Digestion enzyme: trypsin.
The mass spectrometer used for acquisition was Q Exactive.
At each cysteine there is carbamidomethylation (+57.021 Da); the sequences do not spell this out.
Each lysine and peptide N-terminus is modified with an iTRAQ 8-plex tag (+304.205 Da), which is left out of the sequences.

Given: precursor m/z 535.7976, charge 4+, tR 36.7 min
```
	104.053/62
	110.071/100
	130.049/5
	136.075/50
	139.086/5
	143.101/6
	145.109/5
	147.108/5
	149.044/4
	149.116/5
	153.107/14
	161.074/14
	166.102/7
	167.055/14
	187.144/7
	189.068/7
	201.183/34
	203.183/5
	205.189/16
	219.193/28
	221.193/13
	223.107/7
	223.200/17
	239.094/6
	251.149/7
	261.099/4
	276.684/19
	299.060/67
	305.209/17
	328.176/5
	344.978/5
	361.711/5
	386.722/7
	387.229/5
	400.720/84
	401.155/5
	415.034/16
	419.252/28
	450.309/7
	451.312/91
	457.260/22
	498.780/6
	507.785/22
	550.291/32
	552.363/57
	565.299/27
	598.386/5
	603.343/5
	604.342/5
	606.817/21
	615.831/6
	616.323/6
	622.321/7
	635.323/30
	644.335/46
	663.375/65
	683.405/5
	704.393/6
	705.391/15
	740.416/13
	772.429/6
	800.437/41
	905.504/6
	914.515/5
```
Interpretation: NMLHITDTGIGMTK (99%)
Molecular formula: C78[13C]14H158N24[15N]2O27S2
Bonds covered: 12 of 13
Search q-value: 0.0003
From protein: Endoplasmin (Hsp90, D2KQI8)
Species: Ctenopharyngodon idella
Precursor neutral mass: 2139.161 Da
Stretches of unproven order: T8-G9
Peak assignments: 110.071 [imm H]; 451.312 [y1]; 400.720 [b4 2+]; 663.375 [b3]; 104.053 [imm M]; 552.363 [y2]; 644.335 [b9 2+]; 800.437 [b4]; 550.291 [b2]; 635.323 [b9-H2O 2+]; 419.252 [b1]; 565.299 [b7 2+]; 507.785 [b6 2+]; 457.260 [b5 2+]; 606.817 [b8-H2O 2+]; 276.684 [y2 2+]; 305.209 [cleaved tag]; 161.074 [internal GM-CO]; 740.416 [y4]; 251.149 [internal LH]; 189.068 [internal GM]; 498.780 [b6-H2O 2+]; 361.711 [y4-H2O 2+]; 683.405 [y3]